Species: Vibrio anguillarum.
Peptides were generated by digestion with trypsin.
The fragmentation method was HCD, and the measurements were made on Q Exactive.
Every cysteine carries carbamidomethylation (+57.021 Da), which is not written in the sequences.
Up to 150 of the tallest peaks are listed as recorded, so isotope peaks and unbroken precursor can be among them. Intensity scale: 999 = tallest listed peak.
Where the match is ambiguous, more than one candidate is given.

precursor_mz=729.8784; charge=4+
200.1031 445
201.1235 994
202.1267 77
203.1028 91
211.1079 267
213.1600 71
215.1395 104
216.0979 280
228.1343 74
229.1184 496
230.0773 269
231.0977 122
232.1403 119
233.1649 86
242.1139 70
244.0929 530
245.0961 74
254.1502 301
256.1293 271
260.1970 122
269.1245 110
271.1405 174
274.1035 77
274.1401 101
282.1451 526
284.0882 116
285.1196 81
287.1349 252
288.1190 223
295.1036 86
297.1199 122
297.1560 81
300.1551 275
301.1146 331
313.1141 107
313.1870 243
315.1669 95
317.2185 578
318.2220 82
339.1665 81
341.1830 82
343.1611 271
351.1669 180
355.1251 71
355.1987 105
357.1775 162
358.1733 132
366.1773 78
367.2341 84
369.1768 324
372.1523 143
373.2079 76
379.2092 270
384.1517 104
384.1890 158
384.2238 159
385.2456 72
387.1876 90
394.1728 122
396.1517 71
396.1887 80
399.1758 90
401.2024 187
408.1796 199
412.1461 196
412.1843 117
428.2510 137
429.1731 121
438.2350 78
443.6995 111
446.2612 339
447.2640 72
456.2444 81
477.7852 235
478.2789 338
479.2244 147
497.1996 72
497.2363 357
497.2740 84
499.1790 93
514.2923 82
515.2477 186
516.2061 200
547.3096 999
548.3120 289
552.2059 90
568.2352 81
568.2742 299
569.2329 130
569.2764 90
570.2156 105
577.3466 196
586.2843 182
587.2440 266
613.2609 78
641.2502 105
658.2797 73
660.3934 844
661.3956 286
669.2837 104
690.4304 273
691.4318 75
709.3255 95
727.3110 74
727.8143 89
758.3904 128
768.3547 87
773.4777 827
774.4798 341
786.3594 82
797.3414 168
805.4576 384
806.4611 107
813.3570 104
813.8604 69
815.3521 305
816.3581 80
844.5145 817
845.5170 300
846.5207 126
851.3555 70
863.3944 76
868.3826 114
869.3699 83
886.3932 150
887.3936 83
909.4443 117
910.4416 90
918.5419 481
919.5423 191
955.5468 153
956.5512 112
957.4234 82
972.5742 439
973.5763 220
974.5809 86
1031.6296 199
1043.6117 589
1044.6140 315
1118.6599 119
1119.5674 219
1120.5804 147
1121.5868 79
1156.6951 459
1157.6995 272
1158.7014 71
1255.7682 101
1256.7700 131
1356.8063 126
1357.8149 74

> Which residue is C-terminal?
That is lysine (K).

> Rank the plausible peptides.
EVASQANDAAGDGTTTATVLAQAIITEGLK (0.99)

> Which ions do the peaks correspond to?
* 260.1970 = y2
* 317.2185 = y3
* 446.2612 = y4
* 547.3096 = y5
* 660.3934 = y6
* 773.4777 = y7
* 844.5145 = y8
* 972.5742 = y9
* 1043.6117 = y10
* 1156.6951 = y11
* 1255.7682 = y12
* 1356.8063 = y13
* 229.1184 = b2
* 300.1551 = b3
* 387.1876 = b4
* 515.2477 = b5
* 586.2843 = b6
* 815.3521 = b8
* 886.3932 = b9
* 957.4234 = b10
* 428.2510 = y4-H2O
* 955.5468 = y9-NH3
* 477.7852 = y9-H2O++
* 478.2789 = y9-NH3++
* 211.1079 = b2-H2O
* 282.1451 = b3-H2O
* 369.1768 = b4-H2O
* 497.2363 = b5-H2O
* 568.2742 = b6-H2O
* 797.3414 = b8-H2O
* 868.3826 = b9-H2O
* 869.3699 = b9-NH3
* 201.1235 = a2
* 200.1031 = int QA
* 203.1028 = int TT
* 213.1600 = int VL
* 215.1395 = int IT
* 216.0979 = int SQ
* 230.0773 = int ND
* 231.0977 = int TE
* 244.0929 = int AGD
* 256.1293 = int TTA-H2O
* 269.1245 = int ASQ-H2O
* 271.1405 = int AQA
* 274.1035 = int DGT
* 274.1401 = int TTA
* 287.1349 = int ASQ
* 288.1190 = int TEG
* 301.1146 = int AND
* 313.1870 = int LAQ
* 358.1733 = int ASQA
* 372.1523 = int ANDA
* 373.2079 = int TATV
* 384.2238 = int LAQA
* 385.2456 = int ATVL
* 401.2024 = int ITEG
* 429.1731 = int QAND
* 202.1267 = a2 13C
* 245.0961 = int AGD 13C
* 318.2220 = y3 13C
* 447.2640 = y4 13C
* 548.3120 = y5 13C
* 569.2764 = b6-H2O 13C
* 661.3956 = y6 13C
* 774.4798 = y7 13C
* 816.3581 = b8 13C
* 845.5170 = y8 13C
* 846.5207 = y8 13C2
* 887.3936 = b9 13C
* 956.5512 = y9-NH3 13C
* 973.5763 = y9 13C
* 974.5809 = y9 13C2
* 1044.6140 = y10 13C
* 1157.6995 = y11 13C
* 1158.7014 = y11 13C2
* 1256.7700 = y12 13C
* 1357.8149 = y13 13C
Apparently also in the isolation window: LGGNSLLDLVVFGR (2+), giving b3 228.1343, y2 232.1403, y3 379.2092, y5 577.3466, y6 690.4304, y7 805.4576, y8 918.5419, y9 1031.6296, y10 1118.6599